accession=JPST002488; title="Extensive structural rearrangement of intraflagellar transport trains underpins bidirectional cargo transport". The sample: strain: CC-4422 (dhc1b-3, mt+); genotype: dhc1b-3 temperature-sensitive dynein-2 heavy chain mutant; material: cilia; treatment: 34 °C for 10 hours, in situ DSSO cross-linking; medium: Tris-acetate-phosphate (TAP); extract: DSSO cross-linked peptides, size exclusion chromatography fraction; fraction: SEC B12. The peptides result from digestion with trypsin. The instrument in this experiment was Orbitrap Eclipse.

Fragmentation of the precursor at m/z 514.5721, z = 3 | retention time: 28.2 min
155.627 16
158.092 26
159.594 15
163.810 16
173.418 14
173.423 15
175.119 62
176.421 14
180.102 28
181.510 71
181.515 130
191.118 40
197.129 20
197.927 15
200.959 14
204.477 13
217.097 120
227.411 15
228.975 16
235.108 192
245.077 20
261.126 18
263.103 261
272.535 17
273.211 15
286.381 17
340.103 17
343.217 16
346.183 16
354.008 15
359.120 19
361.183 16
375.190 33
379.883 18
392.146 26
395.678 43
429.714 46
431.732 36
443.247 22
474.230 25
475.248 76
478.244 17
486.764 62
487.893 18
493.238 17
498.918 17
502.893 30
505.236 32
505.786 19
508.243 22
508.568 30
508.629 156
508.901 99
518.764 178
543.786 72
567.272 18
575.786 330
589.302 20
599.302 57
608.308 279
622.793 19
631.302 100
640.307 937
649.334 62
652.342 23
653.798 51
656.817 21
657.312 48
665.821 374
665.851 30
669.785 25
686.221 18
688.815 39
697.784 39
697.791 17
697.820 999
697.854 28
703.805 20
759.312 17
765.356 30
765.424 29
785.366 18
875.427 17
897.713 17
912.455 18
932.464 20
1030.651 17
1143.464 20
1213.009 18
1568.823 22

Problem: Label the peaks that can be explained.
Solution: 158.09 = y(1)-17; 175.12 = y(1); 235.11 = a(2); 245.08 = DE internal; 263.10 = b(2); 359.12 = DEN internal; 375.19 = y(6)^2+; 392.15 = b(3); 431.73 = y(7)^2+; 443.25 = y(8)-64^2+; 475.25 = y(8)^2+; 486.76 = y(9)-64^2+; 493.24 = p-64^3+; 508.57 = p-18^3+; 508.90 = p-17^3+; 518.76 = y(9)^2+; 543.79 = y(10)-64^2+; 567.27 = y(10)-17^2+; 575.79 = y(10)^2+; 608.31 = y(11)-64^2+; 631.30 = y(11)-18^2+; 640.31 = y(11)^2+; 665.82 = y(12)-64^2+; 688.82 = y(12)-18^2+; 697.82 = y(12)^2+; 932.46 = y(8)-17

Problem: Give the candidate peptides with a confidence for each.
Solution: FDENSSLRAEM[+15.9949]AR (prob. 0.99)

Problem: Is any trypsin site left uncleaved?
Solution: Number missed: 1, directly after R8.

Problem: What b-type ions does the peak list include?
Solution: b2 and b3.

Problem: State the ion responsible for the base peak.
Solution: Peak at m/z 697.820, assigned y(12)^2+: the last 12 residues (DENSSLRAEMAR), charge 2+.

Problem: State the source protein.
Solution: RRM domain-containing protein (CHLRE_08g364700v5, A0A2K3DGR7), residues 128 to 140.